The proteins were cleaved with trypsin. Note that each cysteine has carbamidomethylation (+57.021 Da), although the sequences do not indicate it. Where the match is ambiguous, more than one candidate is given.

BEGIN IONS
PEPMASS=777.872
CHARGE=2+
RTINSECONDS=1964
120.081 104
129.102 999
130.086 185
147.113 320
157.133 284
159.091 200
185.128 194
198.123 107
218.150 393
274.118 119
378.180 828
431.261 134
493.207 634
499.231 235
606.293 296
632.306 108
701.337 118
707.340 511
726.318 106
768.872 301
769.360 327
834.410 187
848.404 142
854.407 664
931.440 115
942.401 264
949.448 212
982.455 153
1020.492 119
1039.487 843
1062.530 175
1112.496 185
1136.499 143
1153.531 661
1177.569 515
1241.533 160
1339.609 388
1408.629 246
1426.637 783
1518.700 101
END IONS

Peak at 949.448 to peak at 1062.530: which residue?
The observed gap, 113.082, agrees with the residue mass of leucine or isoleucine (L/I), 113.084.

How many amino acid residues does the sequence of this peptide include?
Residues: 13.

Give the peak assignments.
y1 at 147.11; y2 at 218.15; y3 at 378.18; y4 at 493.21; y5 at 606.29; y6 at 707.34; y7 at 854.41; y9 at 1039.49; y10 at 1153.53; y11 at 1339.61; y12 at 1426.64; b6 at 701.34; b7 at 848.40; b8 at 949.45; b9 at 1062.53; b10 at 1177.57; b12 at 1408.63; y1-H2O at 129.10; y1-NH3 at 130.09; y10-NH3 at 1136.50; b2-H2O at 198.12; b4-NH3 at 499.23; b8-H2O at 931.44; parent-H2O 2+ at 768.87; parent-NH3 2+ at 769.36; internal SW at 274.12; imm(F) at 120.08; imm(W) at 159.09

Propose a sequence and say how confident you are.
KSWNGQFTIDCAK
Estimated confidence: high

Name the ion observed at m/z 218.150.
It is y2 at m/z 218.150: the last 2 residues (AK), charge 1+.

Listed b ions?
b6, b7, b8, b9, b10 and b12.

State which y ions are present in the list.
y1, y2, y3, y4, y5, y6, y7, y9, y10, y11 and y12.

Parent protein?
Peptidase A1 domain-containing protein (SMACR_03712, A0A8S8ZYK3), residues 308 to 320.